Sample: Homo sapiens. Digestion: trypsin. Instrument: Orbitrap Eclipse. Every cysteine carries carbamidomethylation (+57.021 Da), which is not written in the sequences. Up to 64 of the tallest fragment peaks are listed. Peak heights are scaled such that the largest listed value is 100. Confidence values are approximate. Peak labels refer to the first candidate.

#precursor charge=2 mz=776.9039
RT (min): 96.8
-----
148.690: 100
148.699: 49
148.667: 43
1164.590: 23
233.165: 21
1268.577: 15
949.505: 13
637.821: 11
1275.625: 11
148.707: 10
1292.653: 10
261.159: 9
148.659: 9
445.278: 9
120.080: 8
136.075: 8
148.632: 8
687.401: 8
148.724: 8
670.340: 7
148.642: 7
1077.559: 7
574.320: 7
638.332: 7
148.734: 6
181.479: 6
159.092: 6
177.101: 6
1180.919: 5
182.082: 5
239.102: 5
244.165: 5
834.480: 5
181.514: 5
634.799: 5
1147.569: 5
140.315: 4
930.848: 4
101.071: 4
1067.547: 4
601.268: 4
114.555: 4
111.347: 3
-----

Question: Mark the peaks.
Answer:
imm(Q): 101.07
imm(F): 120.08
a2+: 233.17
b2+: 261.16
y4+: 445.28
y5+: 574.32
y11-H2O++: 637.82
y6+: 687.40
y7+: 834.48
y8+: 949.51
y9+: 1077.56
y10-NH3+: 1147.57
y10+: 1164.59
y11-NH3+: 1275.63
y11+: 1292.65

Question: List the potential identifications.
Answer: FIQSQDFLEGLQK
Confidence in the match: 99%

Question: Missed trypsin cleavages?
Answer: Missed sites: 0.

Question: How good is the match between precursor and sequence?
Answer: Expected m/z 776.9039; deviation 0.0 ppm.

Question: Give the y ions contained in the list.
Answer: y4, y5, y6, y7, y8, y9, y10 and y11.